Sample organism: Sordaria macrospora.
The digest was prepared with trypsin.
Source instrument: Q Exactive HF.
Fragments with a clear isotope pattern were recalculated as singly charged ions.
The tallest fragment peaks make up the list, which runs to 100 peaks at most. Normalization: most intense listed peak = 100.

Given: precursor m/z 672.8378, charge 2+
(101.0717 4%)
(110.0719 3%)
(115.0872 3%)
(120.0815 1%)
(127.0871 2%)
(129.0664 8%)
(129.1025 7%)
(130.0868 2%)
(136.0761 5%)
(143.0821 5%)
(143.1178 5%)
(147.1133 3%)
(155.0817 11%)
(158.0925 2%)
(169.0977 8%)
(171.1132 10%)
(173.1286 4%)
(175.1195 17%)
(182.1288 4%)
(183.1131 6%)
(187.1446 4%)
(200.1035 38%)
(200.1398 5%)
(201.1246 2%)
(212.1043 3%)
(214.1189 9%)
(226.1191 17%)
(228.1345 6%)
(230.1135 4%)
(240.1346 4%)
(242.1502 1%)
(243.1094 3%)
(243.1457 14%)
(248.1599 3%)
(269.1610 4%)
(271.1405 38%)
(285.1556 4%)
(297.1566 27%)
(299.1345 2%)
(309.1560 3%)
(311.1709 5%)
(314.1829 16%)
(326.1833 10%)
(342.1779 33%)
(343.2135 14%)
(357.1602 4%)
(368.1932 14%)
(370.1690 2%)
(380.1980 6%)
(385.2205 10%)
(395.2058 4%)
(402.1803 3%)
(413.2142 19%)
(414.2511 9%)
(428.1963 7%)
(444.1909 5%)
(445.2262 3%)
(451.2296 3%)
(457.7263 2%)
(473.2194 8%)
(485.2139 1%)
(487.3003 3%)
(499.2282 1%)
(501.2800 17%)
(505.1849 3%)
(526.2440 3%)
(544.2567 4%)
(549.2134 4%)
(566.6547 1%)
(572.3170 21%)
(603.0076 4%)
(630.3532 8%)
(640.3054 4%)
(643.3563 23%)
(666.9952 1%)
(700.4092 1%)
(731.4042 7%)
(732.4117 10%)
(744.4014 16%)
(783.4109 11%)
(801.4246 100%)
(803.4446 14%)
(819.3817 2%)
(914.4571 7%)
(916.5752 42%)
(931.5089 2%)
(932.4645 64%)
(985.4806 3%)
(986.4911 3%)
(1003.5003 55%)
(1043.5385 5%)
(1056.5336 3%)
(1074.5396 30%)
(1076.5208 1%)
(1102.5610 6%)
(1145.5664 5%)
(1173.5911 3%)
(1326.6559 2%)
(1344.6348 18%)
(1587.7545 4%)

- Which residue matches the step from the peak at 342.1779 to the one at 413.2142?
  The gap comes to 71.0363. The residue that fits is alanine (A), residue mass 71.0371.

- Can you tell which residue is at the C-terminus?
  Arginine [R].

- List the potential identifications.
  GAAAAAMGTAASAPAR
ID confidence: 0.99

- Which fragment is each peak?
  801.4246,y9
932.4645,y10
1003.5003,y11
271.1405,b4
200.1035,b3
342.1779,b5
1074.5396,y12
643.3563,y7
572.3170,y6
413.2142,b6
175.1195,y1
501.2800,y5
744.4014,y8
314.1829,a5
343.2135,y3
243.1457,a4
783.4109,y9-H2O
326.1833,y3-NH3
385.2205,a6
214.1189,int(AAA)
414.2511,y4
169.0977,int(AP)
129.0664,b2
914.4571,y10-H2O
143.0821,int(AA)
1145.5664,y13
544.2567,b7
101.0717,a2
240.1346,int(APA)
395.2058,b6-H2O
230.1135,int(GTA)
285.1556,int(AAAA)
115.0872,int(AA-CO)
526.2440,b7-H2O
212.1043,int(GTA-H2O)
1056.5336,y12-H2O
457.7263,y10-H2O 2+
158.0925,y1-NH3

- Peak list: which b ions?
  b2, b3, b4, b5, b6 and b7.

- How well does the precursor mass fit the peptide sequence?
  Compared with the calculated m/z (672.8381), the error amounts to -0.4 ppm.